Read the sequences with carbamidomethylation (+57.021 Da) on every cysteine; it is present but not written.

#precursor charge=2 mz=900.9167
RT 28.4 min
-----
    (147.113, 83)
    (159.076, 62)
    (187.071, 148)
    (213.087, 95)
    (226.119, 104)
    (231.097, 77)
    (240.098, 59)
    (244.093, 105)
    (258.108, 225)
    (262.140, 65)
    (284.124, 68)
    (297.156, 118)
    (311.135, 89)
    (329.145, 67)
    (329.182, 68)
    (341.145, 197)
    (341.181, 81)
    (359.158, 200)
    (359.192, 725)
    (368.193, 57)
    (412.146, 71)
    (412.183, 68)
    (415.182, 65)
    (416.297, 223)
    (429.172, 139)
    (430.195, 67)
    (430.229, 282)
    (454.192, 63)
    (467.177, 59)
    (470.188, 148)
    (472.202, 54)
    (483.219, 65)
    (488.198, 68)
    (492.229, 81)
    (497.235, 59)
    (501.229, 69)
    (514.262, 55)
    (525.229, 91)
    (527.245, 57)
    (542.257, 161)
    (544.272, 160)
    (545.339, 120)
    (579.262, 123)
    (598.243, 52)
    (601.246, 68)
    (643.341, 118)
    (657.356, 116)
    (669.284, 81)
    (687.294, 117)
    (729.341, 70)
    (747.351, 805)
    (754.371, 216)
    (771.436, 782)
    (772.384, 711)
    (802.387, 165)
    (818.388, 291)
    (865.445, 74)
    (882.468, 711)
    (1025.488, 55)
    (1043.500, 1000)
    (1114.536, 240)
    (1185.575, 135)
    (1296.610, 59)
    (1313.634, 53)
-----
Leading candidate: DAATEQAAPQAPASSEEK
ID confidence: confident
Monoisotopic mass: 1799.8174 Da | Precursor mass error: +0.8 ppm | Share of listed intensity explained: 44% | Protein match: Neuromodulin (GAP43, P17677) | Residues: 117-134 | Precursor neutral mass: 1799.819 Da | Order not shown by the fragments: D1-A2, P9-Q10, P12-A13, S15-E17
Matched peaks:
147.113 y1
492.229 y4
579.262 y5
747.351 y7
818.388 y8
1043.500 y10
1114.536 y11
1185.575 y12
1313.634 y13
187.071 b2
258.108 b3
359.158 b4
488.198 b5
687.294 b7
729.341 y7-H2O
1025.488 y10-H2O
1296.610 y13-NH3
240.098 b3-H2O
341.145 b4-H2O
470.188 b5-H2O
598.243 b6-H2O
669.284 b7-H2O
159.076 a2
297.156 internal APQ
311.135 internal EQA-H2O
329.145 internal EQA
368.193 internal QAAP
430.195 internal ATEQ
472.202 internal PASSE
601.246 internal PASSEE

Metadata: The sample was sourced from Homo sapiens. Experimental condition: clinical group: histologically normal; time: fetal; material: brain; extract: basic reversed-phase peptide fractionation; method: basic reversed-phase fractionation, LTQ Orbitrap Elite; fraction: 18. Fragment ions were generated by HCD.